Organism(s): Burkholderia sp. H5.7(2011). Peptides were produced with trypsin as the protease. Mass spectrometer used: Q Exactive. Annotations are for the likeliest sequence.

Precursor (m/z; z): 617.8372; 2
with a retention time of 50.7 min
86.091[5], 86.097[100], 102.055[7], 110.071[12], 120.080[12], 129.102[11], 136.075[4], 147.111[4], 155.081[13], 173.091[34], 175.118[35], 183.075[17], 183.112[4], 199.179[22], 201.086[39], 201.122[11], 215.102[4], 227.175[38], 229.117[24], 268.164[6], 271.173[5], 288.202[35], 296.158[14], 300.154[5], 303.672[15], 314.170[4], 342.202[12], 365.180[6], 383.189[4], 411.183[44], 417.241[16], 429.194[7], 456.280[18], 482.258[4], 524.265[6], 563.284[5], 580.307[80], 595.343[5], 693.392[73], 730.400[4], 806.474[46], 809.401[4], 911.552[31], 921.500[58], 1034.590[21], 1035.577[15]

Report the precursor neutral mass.
1233.660 Da, obtained as 2 × (m/z − 1.00728).

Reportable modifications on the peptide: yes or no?
No modifications to list.

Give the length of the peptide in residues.
Number of residues: 10.

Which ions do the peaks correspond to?
175.12 = y1 +R; 288.20 = y2 +L; 417.24 = y3 +E; 580.31 = y4 +Y; 693.39 = y5 +L; 806.47 = y6 +L; 921.50 = y7 +D; 1034.59 = y8 +L; 201.09 = b2 +EA; 314.17 = b3 +L; 429.19 = b4 +D; 271.17 = y2-NH3; 563.28 = y4-NH3; 183.08 = b2-H2O; 296.16 = b3-H2O; 411.18 = b4-H2O; 524.27 = b5-H2O; 102.06 = a1; 173.09 = a2; 199.18 = int LL-CO; 201.12 = int LD-CO; 227.18 = int LL; 229.12 = int LD; 300.15 = int ALD; 342.20 = int LDL; 86.10 = Imm-L/I; 136.08 = Imm-Y

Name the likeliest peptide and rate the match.
#1 EALDLLYELR (99%)

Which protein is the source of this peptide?
DNA mismatch repair protein MutS (mutS, A0ABM6NPS4, Burkholderia cepacia), residues 875 to 884; number of other genes with the same peptide: 1.

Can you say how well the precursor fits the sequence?
We calculate m/z 617.8375, so the error is -0.5 ppm.

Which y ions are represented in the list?
y1, y2, y3, y4, y5, y6, y7 and y8.

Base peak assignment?
It is Imm-L/I at m/z 86.097: the immonium ion of leucine or isoleucine.